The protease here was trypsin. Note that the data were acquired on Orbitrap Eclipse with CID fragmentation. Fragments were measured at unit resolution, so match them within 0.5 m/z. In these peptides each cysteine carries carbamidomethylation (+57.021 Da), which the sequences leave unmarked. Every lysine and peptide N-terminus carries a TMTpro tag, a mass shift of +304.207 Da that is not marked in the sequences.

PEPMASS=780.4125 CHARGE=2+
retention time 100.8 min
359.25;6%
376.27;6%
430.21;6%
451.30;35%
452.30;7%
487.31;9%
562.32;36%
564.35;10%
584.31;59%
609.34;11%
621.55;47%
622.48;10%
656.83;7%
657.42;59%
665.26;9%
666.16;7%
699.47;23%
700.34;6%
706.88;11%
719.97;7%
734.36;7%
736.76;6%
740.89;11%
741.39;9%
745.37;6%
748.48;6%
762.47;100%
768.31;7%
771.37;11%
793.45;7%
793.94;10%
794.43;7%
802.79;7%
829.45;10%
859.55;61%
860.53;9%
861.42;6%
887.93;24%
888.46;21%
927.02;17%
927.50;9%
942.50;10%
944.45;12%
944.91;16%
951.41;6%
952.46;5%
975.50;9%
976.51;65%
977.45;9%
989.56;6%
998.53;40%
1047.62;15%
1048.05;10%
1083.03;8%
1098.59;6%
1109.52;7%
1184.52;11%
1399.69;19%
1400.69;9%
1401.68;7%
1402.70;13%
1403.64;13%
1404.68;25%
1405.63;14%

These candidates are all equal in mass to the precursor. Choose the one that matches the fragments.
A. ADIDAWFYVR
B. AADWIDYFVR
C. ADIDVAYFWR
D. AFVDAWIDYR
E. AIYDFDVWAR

It's B: AADWIDYFVR. The matched b and y ions number 4 for A, 9 for B, 2 for C, 3 for D and 3 for E.

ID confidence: 99%
Matched peaks:
  376.27 b1
  562.32 b3
  584.31 y4
  699.47 y5
  700.34 y5 M+1
  748.48 b4
  771.37 p-H2O^2
  976.51 b6
  977.45 b6 M+1
  998.53 y7
  1184.52 y9